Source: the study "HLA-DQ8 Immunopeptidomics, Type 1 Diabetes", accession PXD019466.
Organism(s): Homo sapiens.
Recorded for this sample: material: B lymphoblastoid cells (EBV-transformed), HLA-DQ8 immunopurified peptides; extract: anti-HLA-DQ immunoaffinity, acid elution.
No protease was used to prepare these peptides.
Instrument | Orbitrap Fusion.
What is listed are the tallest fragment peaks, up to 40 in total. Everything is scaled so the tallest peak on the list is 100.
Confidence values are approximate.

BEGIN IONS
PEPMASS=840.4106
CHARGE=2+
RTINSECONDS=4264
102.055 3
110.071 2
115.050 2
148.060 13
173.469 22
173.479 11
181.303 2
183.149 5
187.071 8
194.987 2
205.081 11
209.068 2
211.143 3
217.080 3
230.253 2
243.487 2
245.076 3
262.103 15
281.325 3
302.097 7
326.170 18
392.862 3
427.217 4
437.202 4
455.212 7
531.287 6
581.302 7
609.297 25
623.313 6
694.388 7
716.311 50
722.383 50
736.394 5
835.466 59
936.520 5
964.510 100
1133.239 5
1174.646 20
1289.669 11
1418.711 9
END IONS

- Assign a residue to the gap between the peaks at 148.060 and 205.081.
  Peak-to-peak difference 57.021; matches glycine (G), residue mass 57.021.

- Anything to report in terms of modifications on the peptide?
  Modifications to report: none.

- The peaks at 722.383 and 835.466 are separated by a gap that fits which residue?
  It works out to 113.083, which fits leucine or isoleucine (L/I) (residue mass 113.084).

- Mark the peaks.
  148.06 (y1), 205.08 (y2), 262.10 (y3), 716.31 (y7), 609.30 (b6), 722.38 (b7), 835.47 (b8), 964.51 (b9), 531.29 (b10++), 1174.65 (b11), 1289.67 (b12), 1418.71 (b13), 187.07 (y2-H2O), 581.30 (a6), 694.39 (a7), 115.05 (int. GG), 183.15 (int. PL-CO), 211.14 (int. PL), 217.08 (int. DE-CO), 245.08 (int. DE), 302.10 (int. DEG), 326.17 (int. PLD), 455.21 (int. EPLD), 102.06 (immonium E), 110.07 (immonium H)

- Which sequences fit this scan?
  VGSDLHLIEPLDEGGE - 0.99

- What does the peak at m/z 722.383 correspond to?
  You are looking at b7 at m/z 722.383, which corresponds to the first 7 residues (VGSDLHL), charge 1+.

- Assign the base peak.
  Peak m/z 964.510 -> b9: the first 9 residues (VGSDLHLIE), charge 1+.